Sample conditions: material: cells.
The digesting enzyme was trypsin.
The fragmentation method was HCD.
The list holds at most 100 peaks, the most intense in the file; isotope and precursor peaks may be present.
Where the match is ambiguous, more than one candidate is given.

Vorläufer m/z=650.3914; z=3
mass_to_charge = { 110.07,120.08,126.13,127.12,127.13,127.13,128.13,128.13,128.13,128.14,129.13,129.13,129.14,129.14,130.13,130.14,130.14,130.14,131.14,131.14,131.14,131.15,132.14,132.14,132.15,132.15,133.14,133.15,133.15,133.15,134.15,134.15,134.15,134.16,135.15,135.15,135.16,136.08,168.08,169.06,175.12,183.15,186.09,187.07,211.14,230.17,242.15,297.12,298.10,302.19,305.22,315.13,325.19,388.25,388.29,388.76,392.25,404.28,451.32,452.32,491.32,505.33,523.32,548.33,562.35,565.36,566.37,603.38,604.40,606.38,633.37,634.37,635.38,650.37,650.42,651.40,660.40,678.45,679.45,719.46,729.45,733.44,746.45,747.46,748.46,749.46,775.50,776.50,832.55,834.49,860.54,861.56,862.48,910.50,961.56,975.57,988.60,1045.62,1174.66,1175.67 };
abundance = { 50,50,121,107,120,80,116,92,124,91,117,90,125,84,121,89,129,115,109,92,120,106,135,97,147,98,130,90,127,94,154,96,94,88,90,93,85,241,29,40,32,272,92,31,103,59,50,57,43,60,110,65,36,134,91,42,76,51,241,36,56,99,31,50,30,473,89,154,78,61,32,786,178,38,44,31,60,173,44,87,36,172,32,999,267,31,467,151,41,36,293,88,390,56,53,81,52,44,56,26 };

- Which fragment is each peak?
  451.32 y1 +K(tmtpro), 565.36 y2 +N, 678.45 y3 +L, 775.50 y4 +P, 388.25 y4^2+, 961.56 y6 +GE, 392.25 b1 +(tmtpro)-S, 505.33 b2 +L, 634.37 b3 +E, 747.46 b4 +L, 860.54 b5 +I, 988.60 b6 +Q, 1045.62 b7 +G, 1174.66 b8 +E, 548.33 y2-NH3, 729.45 b4-H2O, 606.38 a3, 719.46 a4, 832.55 a5, 169.06 internal GE-H2O, 183.15 internal PL-CO, 186.09 internal QG, 187.07 internal GE, 211.14 internal PL, 242.15 internal IQ, 297.12 internal QGE-H2O, 315.13 internal QGE, 325.19 internal PLN, 305.22 whole tag, 126.13 reporter ion, 127.12 reporter ion, 127.13 reporter ion, 127.13 reporter ion, 128.13 reporter ion, 128.13 reporter ion, 128.13 reporter ion, 128.14 reporter ion, 129.13 reporter ion, 129.13 reporter ion, 129.14 reporter ion, 129.14 reporter ion, 130.13 reporter ion, 130.14 reporter ion, 130.14 reporter ion, 130.14 reporter ion, 131.14 reporter ion, 131.14 reporter ion, 131.14 reporter ion, 131.15 reporter ion, 132.14 reporter ion, 132.14 reporter ion, 132.15 reporter ion, 132.15 reporter ion, 133.14 reporter ion, 133.15 reporter ion, 133.15 reporter ion, 133.15 reporter ion, 134.15 reporter ion, 134.15 reporter ion, 134.15 reporter ion, 134.16 reporter ion, 135.15 reporter ion, 135.15 reporter ion, 135.16 reporter ion, 388.76 y4^2+ 13C, 452.32 y1 13C, 566.37 y2 13C, 635.38 b3 13C, 679.45 y3 13C, 748.46 b4 13C, 749.46 b4 13C2, 776.50 y4 13C, 1175.67 b8 13C

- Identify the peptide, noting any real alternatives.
  (tmtpro)-SLELIQGEPLNK(tmtpro)
Probability: 99%

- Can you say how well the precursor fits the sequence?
  The deviation from the calculated m/z of 650.3903 is +1.7 ppm.

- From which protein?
  Ankyrin repeat and KH domain-containing protein 1 (ANKHD1, Q8IWZ3), residues 803 to 814.

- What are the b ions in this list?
  b1, b2, b3, b4, b5, b6, b7 and b8.

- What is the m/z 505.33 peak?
  m/z 505.33 is labelled b2, which refers to the first 2 residues (SL), charge 1+.